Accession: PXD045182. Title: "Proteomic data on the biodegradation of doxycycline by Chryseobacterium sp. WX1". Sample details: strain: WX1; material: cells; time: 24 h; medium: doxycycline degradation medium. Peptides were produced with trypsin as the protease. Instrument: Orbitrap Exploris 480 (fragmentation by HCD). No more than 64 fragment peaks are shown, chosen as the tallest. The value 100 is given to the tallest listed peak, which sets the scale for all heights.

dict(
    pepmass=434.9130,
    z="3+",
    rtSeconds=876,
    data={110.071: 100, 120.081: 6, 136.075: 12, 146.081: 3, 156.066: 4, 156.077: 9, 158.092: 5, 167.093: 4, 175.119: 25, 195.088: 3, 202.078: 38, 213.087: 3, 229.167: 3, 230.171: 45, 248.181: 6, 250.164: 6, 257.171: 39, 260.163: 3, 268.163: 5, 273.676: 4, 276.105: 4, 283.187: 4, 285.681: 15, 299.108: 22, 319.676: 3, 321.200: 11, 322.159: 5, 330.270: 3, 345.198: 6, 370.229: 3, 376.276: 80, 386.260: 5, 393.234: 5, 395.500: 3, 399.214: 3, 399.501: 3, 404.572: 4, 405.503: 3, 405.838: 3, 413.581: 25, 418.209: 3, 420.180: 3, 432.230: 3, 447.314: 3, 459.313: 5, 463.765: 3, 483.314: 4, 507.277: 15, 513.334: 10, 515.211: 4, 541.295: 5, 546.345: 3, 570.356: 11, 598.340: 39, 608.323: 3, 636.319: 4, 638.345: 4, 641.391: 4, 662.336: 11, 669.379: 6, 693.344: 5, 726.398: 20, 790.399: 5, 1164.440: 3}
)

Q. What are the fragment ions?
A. y1 +K[TMT6plex] at 376.276 | y2 +H at 513.334 | y2++ at 257.171 | y3 +G at 570.356 | y3++ at 285.681 | y4 +A at 641.391 | y4++ at 321.200 | y7++ +GLD at 463.765 | b4 at 662.336 | b6 +AG at 790.399 | b2-CH4SO at 370.229 | b3-CH4SO at 483.314 | b4-CH4SO at 598.340 | b5-CH4SO at 669.379 | b6-CH4SO at 726.398 | precursor-CH4SO+++ at 413.581 | internal-GH-CO at 167.093 | internal-GH at 195.088 | immonium H at 110.071 | cleaved tag at 230.171

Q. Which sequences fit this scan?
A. [TMT6plex]-M[Oxidation]GLDAGHK[TMT6plex] [95%]